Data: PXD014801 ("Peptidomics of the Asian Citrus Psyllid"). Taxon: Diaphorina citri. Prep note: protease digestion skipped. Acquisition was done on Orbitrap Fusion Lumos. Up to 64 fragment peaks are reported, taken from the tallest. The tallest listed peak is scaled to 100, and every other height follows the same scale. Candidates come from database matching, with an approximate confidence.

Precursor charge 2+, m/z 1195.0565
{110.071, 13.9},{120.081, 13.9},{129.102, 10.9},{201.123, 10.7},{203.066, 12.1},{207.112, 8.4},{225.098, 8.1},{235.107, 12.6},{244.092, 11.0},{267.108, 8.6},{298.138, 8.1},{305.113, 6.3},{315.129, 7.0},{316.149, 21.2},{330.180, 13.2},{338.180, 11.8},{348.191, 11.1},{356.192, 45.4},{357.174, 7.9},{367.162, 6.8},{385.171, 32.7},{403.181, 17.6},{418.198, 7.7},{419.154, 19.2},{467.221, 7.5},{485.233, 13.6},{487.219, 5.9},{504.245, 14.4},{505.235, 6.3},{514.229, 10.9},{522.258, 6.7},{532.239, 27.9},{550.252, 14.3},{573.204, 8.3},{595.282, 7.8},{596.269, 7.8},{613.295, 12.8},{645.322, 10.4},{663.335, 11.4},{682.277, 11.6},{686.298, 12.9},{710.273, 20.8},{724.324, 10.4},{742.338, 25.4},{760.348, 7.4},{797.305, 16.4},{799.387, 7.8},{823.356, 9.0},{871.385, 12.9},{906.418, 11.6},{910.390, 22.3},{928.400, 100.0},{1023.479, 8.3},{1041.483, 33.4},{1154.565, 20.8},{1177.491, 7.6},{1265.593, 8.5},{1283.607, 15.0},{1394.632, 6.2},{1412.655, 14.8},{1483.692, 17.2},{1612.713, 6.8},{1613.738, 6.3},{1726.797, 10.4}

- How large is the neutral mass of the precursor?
  Evaluating 2 × (m/z − 1.00728) gives 2388.098 Da.

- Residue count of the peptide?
  Number of residues: 21.

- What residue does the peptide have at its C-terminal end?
  L/I = leucine or isoleucine.

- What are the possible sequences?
  SDLSFLNEAEELIGEEQEHSL, high

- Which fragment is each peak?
  110.071  imm H
120.081  imm F
201.123  y2-H2O
203.066  b2
207.112  int SF-CO
225.098  int HS
235.107  int SF
244.092  int NE
267.108  int EH
298.138  b3-H2O
315.129  int NEA
316.149  b3
330.180  int LSF-H2O
338.180  y3-H2O
348.191  int LSF
356.192  y3
357.174  int LNE
385.171  b4-H2O
403.181  b4
467.221  y4-H2O
485.233  y4
504.245  int FLNE
522.258  a5
532.239  b5-H2O
550.252  b5
595.282  y5-H2O
596.269  y5-NH3
613.295  y5
645.322  b6-H2O
663.335  b6
724.324  y6-H2O
742.338  y6
760.348  b7-NH3
871.385  y7
906.418  b8
910.390  y8-H2O
928.400  y8
1023.479  y9-H2O
1041.483  y9
1154.565  y10
1265.593  y11-H2O
1283.607  y11
1394.632  y12-H2O
1412.655  y12
1483.692  y13
1612.713  y14
1726.797  y15

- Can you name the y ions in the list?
  y3, y4, y5, y6, y7, y8, y9, y10, y11, y12, y13, y14 and y15.

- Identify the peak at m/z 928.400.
  m/z 928.400 is labelled y8, which refers to the last 8 residues (GEEQEHSL), charge 1+.

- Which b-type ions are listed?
  b2, b3, b4, b5, b6 and b8.